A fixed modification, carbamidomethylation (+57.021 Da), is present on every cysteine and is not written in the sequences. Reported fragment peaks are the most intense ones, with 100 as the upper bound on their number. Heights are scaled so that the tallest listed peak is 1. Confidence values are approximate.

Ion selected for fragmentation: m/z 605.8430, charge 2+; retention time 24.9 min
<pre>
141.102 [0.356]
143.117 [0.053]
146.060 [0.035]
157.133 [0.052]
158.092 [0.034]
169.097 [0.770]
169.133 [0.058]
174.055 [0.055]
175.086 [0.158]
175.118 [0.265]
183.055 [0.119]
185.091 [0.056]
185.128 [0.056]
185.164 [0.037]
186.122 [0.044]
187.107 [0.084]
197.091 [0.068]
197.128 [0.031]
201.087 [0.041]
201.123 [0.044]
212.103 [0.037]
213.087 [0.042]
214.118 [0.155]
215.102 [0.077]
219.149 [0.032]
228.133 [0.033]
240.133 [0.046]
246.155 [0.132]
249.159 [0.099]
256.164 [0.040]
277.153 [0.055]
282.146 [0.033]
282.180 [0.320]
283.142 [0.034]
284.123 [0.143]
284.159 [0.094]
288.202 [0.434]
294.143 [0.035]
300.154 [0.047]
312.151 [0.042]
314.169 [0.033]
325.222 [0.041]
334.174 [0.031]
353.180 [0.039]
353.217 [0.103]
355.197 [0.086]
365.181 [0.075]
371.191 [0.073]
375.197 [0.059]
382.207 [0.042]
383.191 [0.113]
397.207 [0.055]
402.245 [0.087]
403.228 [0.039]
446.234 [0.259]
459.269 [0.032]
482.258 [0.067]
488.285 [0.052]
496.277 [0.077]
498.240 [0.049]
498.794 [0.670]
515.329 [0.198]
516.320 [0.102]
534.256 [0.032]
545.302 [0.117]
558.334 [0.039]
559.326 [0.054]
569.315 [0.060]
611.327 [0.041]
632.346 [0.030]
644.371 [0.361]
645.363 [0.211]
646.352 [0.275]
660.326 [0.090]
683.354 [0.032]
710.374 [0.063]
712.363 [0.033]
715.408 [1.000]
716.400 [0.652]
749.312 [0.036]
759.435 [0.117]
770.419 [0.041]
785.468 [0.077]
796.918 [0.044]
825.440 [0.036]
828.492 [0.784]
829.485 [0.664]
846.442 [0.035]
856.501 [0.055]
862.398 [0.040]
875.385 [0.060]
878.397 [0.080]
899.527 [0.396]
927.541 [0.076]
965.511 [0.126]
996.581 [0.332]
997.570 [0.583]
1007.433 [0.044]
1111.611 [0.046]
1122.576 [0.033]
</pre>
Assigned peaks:
* 158.092 = y1-NH3
* 175.118 = y1
* 187.107 = a2
* 197.091 = b2-H2O
* 215.102 = b2
* 256.164 = ALA internal
* 282.180 = PAL internal
* 284.123 = N[Deamidated]PA internal
* 284.159 = a3
* 288.202 = y2
* 294.143 = b3-H2O
* 312.151 = b3
* 314.169 = LAE internal
* 353.217 = PALA internal
* 355.197 = a4
* 365.181 = b4-H2O
* 383.191 = b4
* 397.207 = N[Deamidated]PAL internal
* 402.245 = y3
* 482.258 = PALAE internal
* 496.277 = b5
* 498.794 = y9^2
* 515.329 = y4
* 644.371 = y5
* 715.408 = y6
* 828.492 = y7
* 899.527 = y8
* 996.581 = y9
* 1111.611 = y10
Leading candidate: VN[Deamidated]PALAELNLR (0.99)
Modified residues: deamidation on N2
Molecular formula: C53H91N15O17
Mass error: -0.2 ppm
Share of listed intensity explained: 45%
Cleavages seen: 10 of 10
Organism: Homo sapiens
Measured neutral mass: 1209.671 Da
Order not fixed by the main ion series: none

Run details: Organism: Homo sapiens. Sample details: run type: fraction series; strain: Jurkat; material: cell lysate; extract: ubiquitinated peptides (COFRADIC enrichment); method: Q Exactive. Protease for the digest: trypsin. Frag. method: HCD.